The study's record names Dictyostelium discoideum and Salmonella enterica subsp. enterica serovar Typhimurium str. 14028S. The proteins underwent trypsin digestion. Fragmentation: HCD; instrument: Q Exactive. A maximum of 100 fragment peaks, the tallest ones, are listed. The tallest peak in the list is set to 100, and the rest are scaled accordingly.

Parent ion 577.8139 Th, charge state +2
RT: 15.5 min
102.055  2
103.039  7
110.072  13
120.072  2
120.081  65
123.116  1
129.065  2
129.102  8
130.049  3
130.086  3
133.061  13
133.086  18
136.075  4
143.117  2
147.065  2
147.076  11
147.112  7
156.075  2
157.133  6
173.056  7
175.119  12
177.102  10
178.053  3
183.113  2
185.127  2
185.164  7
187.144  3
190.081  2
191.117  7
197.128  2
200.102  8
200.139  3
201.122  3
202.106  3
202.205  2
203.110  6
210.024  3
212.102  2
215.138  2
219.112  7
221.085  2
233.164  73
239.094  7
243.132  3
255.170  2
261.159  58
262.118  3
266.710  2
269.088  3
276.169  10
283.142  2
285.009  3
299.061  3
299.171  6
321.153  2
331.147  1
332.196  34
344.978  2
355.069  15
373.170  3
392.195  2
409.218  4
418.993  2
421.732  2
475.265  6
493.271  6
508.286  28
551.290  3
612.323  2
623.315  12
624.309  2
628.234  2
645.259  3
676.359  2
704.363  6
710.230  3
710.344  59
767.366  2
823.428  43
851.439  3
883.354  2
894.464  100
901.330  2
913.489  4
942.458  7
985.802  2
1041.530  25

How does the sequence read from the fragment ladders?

Neutral precursor mass: 1153.613 Da, from m/z 577.8139 at charge 2+.

y series, reading in from the C-terminus, initial value water plus a proton (19.018):
y1 175.119: +156.101 = R
y3 409.218: +234.099 = a gap, perhaps A + Y, or F + S, or H + P
y4 508.286: +99.068 = V
y5 623.315: +115.029 = D
y6 710.344: +87.029 = S
y7 823.428: +113.084 = L/I
y8 894.464: +71.036 = A
y9 1041.530: +147.066 = F
Spacing between the final y ion and MH+: 113.09 = L/I

b series, read from the N-terminus, beginning at a proton (1.007):
b2 261.159: +260.152 = a gap, perhaps F + L/I
b3 332.196: +71.037 = A

Putting the steps together: LFALSDV(234.099 Da)R. This is not a full sequence. I and L are not distinguished.

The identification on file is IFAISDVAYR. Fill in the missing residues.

- AY: calculated 234.100, observed 234.099
The peptide's calculated mass is 1153.613 Da.

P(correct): 99%
Peak assignments: 894.464: y8, 233.164: a2, 120.081: immonium F, 710.344: y6, 261.159: b2, 823.428: y7, 332.196: b3, 508.286: y4, 1041.530: y9, 175.119: y1, 623.315: y5, 219.112: int FA, 191.117: int FA-28, 157.133: int AI-28, 136.075: immonium Y, 409.218: y3, 373.170: int SDVA, 201.122: int IS, 185.127: int AI, 321.153: y2-17, 183.113: int IS-18, 392.195: y3-17